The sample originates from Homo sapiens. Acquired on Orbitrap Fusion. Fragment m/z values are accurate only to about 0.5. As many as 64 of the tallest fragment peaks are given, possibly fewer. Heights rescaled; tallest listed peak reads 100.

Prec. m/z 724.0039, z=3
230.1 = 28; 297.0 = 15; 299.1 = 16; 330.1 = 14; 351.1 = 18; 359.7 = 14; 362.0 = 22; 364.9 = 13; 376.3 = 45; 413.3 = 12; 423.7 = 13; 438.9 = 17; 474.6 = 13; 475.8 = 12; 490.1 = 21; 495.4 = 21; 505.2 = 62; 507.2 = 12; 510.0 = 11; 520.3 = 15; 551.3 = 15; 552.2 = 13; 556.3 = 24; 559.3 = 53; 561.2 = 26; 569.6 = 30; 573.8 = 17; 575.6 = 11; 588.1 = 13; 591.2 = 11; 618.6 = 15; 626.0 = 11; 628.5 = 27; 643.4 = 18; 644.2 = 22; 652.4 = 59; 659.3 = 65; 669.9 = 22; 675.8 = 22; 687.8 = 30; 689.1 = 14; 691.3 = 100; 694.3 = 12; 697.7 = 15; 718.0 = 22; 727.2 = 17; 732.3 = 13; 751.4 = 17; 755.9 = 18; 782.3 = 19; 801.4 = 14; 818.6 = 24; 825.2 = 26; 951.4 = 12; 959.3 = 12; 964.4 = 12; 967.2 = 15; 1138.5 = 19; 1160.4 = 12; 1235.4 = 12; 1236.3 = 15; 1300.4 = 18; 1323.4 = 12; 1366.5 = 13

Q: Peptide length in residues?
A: Peptide length = 14 residues.

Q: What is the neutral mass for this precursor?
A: Result 2168.990 Da; calc: (m/z − 1.00728) × 3.

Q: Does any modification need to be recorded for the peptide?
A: Yes, modified as follows: a TMT 6/10/11-plex tag on the N-terminus, oxidation on M1, phosphorylation on S3, phosphorylation on S7, oxidation on M12 and a TMT 6/10/11-plex tag on K14.

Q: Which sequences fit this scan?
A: [TMT6plex]-M[Oxidation]LS[Phospho]PANS[Phospho]LDIAM[Oxidation]EK[TMT6plex] - 0.99

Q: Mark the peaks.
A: precursor-H3PO4+++ (691.3) | y2 (505.2) | y3 (652.4) | b3-H3PO4 (559.3) | y1 (376.3) | b8-H3PO4++ (561.2) | b5 (825.2) | precursor-H2O+++ (718.0) | b2 (490.1) | b5-H3PO4 (727.2) | b9-H3PO4++ (618.6) | y6 (951.4)

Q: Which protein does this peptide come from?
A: Zinc finger protein 40 (HIVEP1, P15822), residues 1747 to 1760.

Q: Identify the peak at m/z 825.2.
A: m/z 825.2 = b5; the first 5 residues (MLSPA), charge 1+.

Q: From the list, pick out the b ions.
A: b2 and b5.